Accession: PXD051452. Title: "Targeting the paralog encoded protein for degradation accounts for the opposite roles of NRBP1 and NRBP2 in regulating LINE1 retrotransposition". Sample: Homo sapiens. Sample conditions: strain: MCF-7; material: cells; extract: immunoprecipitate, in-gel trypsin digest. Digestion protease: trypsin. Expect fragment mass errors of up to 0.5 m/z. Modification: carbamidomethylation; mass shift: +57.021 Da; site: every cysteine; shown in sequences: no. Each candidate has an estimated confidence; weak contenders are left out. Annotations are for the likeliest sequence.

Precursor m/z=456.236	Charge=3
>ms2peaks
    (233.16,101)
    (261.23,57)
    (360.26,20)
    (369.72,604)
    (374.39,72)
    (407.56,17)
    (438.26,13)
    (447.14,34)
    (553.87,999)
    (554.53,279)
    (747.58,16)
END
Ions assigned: 233.16: a2 | 261.23: b2 | 369.72: y9^3 | 374.39: y6^2 | 553.87: y9^2 | 747.58: y6
Candidate peptides: {"FLPM(+15.99)DPATFRR": 0.60, "anything else": 0.40}